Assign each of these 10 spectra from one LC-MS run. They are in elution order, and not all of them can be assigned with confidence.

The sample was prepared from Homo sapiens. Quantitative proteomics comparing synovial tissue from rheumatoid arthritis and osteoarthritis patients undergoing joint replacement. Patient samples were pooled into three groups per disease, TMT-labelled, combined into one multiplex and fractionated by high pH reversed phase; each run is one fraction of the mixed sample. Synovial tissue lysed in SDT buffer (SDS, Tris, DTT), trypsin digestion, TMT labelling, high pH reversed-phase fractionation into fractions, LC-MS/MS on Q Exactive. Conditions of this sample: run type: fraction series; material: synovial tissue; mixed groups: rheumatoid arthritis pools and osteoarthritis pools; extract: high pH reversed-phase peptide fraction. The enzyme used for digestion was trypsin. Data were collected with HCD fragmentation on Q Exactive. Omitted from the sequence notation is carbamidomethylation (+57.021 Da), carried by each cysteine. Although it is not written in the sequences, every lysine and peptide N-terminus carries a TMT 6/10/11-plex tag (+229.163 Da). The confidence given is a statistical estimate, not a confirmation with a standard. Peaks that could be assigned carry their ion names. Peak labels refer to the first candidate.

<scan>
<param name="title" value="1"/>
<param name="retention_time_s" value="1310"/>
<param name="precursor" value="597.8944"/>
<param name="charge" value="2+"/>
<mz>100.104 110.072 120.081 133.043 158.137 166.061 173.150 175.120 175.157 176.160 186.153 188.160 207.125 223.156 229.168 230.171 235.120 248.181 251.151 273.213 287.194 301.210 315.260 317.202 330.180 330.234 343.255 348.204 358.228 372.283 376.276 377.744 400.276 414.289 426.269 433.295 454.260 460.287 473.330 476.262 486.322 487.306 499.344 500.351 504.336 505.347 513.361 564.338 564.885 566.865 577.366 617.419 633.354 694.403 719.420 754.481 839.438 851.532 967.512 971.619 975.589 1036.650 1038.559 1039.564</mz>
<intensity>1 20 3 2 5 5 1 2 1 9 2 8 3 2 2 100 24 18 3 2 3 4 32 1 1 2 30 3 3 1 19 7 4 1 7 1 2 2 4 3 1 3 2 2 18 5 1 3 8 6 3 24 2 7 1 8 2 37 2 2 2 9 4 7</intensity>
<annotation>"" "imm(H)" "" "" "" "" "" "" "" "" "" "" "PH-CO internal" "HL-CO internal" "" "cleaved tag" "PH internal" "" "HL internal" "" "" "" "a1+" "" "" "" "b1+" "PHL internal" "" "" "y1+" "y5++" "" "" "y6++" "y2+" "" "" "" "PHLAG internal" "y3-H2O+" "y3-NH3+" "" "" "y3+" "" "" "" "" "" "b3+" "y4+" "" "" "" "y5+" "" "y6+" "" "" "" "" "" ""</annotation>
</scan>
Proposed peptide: IPHLAGK at M+1, 99%
Calculated mass: 1192.7698 Da
Backbone bonds with an ion: 6 of 6
Protein match: Stromal interaction molecule 1 (STIM1, Q13586)
Stretches of unproven order: none

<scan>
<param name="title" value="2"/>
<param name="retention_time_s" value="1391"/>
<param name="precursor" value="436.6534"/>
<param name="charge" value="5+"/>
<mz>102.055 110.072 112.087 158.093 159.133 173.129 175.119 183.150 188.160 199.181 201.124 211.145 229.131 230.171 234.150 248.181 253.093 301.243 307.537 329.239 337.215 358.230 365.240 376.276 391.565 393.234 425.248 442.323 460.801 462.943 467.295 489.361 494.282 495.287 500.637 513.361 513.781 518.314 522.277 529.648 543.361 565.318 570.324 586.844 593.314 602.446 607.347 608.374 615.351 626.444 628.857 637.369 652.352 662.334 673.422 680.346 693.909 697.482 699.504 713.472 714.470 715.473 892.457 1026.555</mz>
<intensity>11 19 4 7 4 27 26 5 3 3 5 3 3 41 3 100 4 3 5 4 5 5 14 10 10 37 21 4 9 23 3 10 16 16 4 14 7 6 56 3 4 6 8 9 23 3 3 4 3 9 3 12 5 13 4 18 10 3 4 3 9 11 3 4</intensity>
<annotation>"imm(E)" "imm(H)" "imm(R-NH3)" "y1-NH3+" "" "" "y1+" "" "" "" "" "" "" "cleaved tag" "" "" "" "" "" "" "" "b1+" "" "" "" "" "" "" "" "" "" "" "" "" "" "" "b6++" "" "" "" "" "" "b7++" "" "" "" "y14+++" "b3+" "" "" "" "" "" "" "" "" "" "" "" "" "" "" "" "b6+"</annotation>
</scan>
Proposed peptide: QLHFDRLLLHRQESR at M+2, 40%

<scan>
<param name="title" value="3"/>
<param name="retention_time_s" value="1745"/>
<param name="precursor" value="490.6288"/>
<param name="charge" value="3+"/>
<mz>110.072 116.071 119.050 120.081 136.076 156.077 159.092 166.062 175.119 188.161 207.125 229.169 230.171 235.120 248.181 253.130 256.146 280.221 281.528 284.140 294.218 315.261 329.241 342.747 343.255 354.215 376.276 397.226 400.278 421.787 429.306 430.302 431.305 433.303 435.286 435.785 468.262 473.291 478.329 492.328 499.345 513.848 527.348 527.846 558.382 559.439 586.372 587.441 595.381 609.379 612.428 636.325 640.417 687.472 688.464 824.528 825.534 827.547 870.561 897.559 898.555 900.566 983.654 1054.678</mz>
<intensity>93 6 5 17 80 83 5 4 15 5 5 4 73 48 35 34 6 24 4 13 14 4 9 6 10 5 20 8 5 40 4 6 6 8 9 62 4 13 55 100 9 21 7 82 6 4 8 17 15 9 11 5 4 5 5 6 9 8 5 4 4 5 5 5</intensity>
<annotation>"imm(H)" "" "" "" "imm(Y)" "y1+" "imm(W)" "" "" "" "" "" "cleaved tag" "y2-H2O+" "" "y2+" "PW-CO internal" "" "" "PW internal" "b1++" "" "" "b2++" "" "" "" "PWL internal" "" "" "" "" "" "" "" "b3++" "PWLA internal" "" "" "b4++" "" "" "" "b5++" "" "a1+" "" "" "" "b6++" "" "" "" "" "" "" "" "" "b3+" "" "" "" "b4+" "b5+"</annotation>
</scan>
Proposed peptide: KPWLAYPH, 99%
Calculated mass: 1468.8597 Da
Backbone bonds with an ion: 7 of 7
Protein match: Prenylcysteine oxidase 1 (PCYOX1, Q9UHG3)
Peptide ends: one end was not made by the enzyme
Stretches of unproven order: none

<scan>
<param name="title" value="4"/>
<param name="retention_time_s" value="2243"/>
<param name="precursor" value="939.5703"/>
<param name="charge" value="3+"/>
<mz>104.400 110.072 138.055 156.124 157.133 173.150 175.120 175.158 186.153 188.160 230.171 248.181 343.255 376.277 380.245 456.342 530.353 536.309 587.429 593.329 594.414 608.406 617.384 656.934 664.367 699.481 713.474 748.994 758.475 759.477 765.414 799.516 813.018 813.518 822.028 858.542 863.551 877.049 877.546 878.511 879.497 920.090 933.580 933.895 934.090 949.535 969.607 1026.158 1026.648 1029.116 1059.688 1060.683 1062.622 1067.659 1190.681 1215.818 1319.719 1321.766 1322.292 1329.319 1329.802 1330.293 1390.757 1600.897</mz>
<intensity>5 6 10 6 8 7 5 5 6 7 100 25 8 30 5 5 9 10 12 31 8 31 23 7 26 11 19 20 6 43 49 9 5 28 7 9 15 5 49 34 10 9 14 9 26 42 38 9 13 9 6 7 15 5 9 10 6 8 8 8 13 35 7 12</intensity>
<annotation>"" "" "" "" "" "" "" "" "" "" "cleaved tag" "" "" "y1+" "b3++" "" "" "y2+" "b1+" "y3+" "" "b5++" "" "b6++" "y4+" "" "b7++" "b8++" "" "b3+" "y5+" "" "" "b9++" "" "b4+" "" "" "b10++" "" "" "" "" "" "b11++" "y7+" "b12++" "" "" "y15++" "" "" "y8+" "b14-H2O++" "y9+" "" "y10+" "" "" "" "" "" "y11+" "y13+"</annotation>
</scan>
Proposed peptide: KGDVKPLAEQIAITAGCK at M+1, 99%
Calculated mass: 2814.6813 Da
Backbone bonds with an ion: 16 of 17
Protein match: Liver carboxylesterase 1 (CES1, P23141)
Stretches of unproven order: G2-D3

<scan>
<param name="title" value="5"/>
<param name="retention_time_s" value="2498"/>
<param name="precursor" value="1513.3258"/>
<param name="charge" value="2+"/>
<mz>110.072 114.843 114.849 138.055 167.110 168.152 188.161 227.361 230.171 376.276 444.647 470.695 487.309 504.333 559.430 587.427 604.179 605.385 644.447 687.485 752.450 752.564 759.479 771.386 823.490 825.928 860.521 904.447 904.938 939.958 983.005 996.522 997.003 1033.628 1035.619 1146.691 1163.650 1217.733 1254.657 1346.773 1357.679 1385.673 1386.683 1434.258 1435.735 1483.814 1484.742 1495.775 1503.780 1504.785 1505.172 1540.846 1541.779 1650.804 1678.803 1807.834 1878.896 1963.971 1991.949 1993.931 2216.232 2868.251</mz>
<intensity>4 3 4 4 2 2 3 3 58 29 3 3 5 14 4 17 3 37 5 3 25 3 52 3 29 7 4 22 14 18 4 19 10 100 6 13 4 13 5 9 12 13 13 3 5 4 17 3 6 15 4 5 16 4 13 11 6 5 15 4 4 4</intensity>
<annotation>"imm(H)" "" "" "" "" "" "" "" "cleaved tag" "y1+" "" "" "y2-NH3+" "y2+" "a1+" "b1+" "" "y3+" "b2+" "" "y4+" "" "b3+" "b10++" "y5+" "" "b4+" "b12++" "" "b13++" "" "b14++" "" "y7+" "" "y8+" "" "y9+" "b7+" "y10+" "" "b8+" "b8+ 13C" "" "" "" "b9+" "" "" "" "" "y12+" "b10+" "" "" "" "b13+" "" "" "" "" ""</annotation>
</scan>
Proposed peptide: KGDTFSCMVGHEALPLAFTQK at M+1, 99%
Calculated mass: 3023.6181 Da
Backbone bonds with an ion: 17 of 20
Protein match: Immunoglobulin heavy constant alpha 1 (IGHA1, P01876)
Stretches of unproven order: F5-C7, P15-L16

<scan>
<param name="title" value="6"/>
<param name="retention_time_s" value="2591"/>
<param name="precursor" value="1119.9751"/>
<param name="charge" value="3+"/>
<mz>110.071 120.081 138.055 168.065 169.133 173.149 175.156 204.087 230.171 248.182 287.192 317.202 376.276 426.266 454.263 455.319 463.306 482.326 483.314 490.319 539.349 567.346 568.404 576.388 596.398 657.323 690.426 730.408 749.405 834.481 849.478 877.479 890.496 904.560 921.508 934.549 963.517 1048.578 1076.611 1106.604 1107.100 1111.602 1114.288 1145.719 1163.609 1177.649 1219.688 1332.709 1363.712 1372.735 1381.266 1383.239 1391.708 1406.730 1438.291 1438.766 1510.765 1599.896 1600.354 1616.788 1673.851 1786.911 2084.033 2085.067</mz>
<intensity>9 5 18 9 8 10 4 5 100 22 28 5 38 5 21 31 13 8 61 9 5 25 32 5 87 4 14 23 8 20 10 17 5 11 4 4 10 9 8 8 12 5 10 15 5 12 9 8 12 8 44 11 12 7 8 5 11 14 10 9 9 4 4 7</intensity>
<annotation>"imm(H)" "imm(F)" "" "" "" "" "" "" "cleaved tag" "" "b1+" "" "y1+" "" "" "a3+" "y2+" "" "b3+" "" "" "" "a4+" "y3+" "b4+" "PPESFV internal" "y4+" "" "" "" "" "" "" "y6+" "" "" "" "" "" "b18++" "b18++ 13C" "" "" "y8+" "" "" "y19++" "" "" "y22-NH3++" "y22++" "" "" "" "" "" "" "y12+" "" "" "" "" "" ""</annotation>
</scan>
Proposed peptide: GPVLPPESFVVLHRPNQDQILTNLSK at M+1, 40%

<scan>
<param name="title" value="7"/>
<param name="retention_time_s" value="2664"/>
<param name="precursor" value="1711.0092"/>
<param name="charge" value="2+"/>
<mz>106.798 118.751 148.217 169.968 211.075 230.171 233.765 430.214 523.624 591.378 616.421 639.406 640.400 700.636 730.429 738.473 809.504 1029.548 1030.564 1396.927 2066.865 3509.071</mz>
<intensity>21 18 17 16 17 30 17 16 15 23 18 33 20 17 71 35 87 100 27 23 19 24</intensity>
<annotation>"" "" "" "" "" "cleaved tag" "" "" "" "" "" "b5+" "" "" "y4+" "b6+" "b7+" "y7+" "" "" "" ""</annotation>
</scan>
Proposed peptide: APAVAVAPTPVQPPIIVAPVATVPAMPQEK at M+3, 60%

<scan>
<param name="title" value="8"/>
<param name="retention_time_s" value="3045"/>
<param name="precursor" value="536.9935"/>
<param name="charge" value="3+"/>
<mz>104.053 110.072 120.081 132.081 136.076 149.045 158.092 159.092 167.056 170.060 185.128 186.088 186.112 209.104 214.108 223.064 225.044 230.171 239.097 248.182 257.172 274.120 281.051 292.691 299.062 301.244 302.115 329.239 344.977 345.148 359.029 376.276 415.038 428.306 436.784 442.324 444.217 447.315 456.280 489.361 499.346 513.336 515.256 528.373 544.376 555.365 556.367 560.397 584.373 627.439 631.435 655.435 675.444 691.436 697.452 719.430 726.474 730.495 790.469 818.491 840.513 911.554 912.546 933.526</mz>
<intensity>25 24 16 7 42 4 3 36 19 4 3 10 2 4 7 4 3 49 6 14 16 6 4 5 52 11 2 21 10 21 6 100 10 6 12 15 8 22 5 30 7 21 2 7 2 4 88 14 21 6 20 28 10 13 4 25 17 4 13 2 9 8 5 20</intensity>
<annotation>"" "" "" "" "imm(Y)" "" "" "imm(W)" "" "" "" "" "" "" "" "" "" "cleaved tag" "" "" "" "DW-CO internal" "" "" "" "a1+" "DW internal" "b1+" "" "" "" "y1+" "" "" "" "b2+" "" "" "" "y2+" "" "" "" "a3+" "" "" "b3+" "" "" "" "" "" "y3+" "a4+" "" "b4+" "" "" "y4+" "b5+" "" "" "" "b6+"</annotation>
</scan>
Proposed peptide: VLNYVDWIK at M+1, 99%
Calculated mass: 1606.9489 Da
Backbone bonds with an ion: 8 of 8
Protein match: Complement C1r subcomponent (C1R, P00736)
Stretches of unproven order: none

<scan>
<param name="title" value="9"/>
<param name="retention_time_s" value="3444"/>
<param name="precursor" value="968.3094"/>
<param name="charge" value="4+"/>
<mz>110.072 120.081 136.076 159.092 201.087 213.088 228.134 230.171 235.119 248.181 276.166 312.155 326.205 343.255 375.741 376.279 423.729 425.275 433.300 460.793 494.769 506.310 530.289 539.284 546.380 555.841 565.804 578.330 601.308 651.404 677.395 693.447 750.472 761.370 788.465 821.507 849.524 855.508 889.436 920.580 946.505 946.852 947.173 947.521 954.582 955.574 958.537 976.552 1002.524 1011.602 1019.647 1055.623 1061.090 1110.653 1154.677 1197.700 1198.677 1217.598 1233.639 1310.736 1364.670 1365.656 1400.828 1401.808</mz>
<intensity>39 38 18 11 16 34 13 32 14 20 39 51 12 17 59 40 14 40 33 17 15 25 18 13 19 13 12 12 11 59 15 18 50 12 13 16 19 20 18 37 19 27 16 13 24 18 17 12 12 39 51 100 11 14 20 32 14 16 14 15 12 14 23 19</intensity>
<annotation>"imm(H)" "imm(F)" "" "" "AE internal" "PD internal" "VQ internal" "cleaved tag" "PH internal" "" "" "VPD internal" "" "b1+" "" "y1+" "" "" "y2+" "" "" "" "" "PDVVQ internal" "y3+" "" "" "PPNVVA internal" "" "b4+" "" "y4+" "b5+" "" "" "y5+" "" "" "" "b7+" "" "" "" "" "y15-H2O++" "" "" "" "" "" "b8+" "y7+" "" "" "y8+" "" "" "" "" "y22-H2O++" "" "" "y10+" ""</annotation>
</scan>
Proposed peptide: LPPNVVAVPDVVQAAEDADILIFVVPHQFIGK at M+1, 90%
Calculated mass: 3868.1908 Da
Backbone bonds with an ion: 13 of 31
Protein match: Glycerol-3-phosphate dehydrogenase [NAD(+)], cytoplasmic (GPD1, P21695)
Stretches of unproven order: P2-N4, V6-A7, P9-I22, F23-V24, P26-H27

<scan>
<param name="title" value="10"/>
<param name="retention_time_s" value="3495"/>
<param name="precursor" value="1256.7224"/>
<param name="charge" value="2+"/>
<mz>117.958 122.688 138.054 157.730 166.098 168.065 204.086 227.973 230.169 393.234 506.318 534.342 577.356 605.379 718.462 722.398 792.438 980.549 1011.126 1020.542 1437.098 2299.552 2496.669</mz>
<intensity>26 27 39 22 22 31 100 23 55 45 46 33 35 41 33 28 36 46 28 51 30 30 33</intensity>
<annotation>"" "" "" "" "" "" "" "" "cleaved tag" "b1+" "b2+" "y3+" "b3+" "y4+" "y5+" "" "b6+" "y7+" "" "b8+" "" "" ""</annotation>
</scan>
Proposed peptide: YLASGAIDGIINIFDIATGK at M+2, 90%
Calculated mass: 2509.4198 Da
Backbone bonds with an ion: 9 of 19
Protein match: Superkiller complex protein 8 (SKIC8, Q9GZS3)
Stretches of unproven order: S4-A6, I7-D8, G9-I13, F14-D15, T18-K20